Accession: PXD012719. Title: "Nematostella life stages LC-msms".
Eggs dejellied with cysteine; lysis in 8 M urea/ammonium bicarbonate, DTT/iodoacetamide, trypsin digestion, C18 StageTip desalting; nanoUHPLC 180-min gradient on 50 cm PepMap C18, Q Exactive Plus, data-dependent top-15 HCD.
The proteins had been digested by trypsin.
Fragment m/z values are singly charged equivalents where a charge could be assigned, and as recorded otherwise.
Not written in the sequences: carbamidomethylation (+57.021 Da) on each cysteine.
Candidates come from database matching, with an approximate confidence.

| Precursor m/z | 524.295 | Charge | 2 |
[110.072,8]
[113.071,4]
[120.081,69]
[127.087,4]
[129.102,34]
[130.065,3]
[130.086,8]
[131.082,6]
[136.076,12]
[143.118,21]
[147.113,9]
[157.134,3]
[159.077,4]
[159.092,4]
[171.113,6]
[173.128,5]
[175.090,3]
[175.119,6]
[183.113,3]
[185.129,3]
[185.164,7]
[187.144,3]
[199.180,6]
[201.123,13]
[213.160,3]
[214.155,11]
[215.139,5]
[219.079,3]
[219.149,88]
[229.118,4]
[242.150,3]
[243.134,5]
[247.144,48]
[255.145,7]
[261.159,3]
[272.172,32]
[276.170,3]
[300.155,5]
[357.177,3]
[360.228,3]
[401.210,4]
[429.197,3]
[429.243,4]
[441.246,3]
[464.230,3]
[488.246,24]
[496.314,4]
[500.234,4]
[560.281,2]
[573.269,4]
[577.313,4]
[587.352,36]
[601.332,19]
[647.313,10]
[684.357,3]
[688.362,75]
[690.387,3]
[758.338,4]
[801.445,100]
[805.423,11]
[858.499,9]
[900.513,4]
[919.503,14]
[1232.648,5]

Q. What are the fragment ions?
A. 120.081 imm. F; 173.128 internal IS-CO; 175.119 y1; 183.113 internal IS-H2O; 185.164 internal VI-CO; 201.123 internal IS; 213.160 internal VI; 219.149 a2; 247.144 b2; 255.145 y2-NH3; 272.172 y2; 360.228 b3; 401.210 y3; 488.246 y4; 601.332 y5; 688.362 y6; 801.445 y7; 900.513 y8

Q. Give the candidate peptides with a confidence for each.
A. FVISLSEPR
Confidence: 0.99

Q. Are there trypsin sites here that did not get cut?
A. None.

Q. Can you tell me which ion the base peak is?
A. For m/z 801.445, the assignment is y7: the last 7 residues (ISLSEPR), charge 1+.

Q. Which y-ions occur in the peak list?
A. y1, y2, y3, y4, y5, y6, y7 and y8.

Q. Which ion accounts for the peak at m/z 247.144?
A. For m/z 247.144, the assignment is b2: the first 2 residues (FV), charge 1+.